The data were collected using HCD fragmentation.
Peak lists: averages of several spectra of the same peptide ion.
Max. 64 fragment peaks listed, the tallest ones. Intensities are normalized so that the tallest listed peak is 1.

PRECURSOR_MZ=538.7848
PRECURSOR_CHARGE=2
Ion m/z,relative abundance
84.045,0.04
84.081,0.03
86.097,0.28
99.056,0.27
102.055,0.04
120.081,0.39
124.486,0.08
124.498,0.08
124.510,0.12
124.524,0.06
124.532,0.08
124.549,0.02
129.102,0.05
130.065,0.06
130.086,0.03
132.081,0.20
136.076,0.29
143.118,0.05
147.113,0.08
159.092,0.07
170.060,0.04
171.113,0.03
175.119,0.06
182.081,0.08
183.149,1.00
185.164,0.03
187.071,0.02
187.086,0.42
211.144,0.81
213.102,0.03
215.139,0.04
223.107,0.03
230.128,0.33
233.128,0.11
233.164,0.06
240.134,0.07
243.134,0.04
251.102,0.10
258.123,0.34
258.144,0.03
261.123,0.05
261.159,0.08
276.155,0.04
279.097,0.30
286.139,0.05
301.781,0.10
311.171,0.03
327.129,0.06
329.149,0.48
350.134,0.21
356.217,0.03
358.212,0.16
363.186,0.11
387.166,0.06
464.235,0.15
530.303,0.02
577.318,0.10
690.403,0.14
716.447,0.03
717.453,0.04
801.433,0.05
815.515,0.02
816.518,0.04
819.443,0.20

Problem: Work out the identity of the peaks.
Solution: 258.123 b2 | 230.128 a2 | 86.097 Imm-L/I | 819.443 y7 | 464.235 y4 | 690.403 y6 | 363.186 y3 | 577.318 y5 | 147.113 y1 | 159.092 Imm-W | 387.166 b3 | 129.102 y1-H2O | 102.055 Imm-E | 84.045 Imm-E-H2O | 276.155 y2 | 258.144 y2-H2O | 84.081 Imm-K-NH3 | 356.217 ELL internal | 130.086 y1-NH3

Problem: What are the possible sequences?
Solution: AWELLTSEK 99%